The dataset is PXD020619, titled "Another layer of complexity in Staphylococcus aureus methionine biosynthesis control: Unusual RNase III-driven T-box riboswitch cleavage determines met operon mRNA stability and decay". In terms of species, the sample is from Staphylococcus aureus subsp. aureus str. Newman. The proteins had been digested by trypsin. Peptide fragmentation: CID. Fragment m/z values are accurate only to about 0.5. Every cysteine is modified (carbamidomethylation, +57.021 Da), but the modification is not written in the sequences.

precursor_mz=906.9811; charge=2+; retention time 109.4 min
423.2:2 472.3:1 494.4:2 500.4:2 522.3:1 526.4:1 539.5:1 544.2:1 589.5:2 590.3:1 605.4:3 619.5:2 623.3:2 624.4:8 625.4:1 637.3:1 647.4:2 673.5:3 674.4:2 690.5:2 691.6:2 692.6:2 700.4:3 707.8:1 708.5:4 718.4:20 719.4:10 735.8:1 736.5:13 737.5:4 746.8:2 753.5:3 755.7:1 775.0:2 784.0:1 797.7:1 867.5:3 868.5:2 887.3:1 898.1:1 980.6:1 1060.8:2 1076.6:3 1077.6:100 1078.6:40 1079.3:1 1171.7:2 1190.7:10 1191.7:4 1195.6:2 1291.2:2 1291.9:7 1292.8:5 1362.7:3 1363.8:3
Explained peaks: 605.4 (b_6-18) | 623.3 (b_6) | 624.4 (y_6) | 625.4 (y_6 iso1) | 708.5 (a_7) | 718.4 (b_7-18) | 719.4 (b_7-18 iso1) | 736.5 (b_7) | 737.5 (b_7 iso1) | 753.5 (y_7) | 867.5 (y_8) | 868.5 (y_8 iso1) | 1077.6 (y_10) | 1078.6 (y_10 iso1) | 1190.7 (y_11) | 1191.7 (y_11 iso1) | 1291.9 (y_12) | 1292.8 (y_12 iso1) | 1362.7 (y_13) | 1363.8 (y_13 iso1)
Leading candidate: FVGFATLPINEPEAAAR[Label:13C(6)15N(4)] - 0.99
Modified residues: a heavy SILAC label on R17 | Calculated monoisotopic mass: 1811.9446 Da | Error: +1.7 ppm | Share of listed intensity explained: 82% | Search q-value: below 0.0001 | From protein: Amidohydrolase family protein (NWMN_2479, A0A0H3KJ04) | Location: 108-124 | Protein's organism: Staphylococcus aureus | Residues the ladder does not order: F1-F4, P8-I9, P12-R17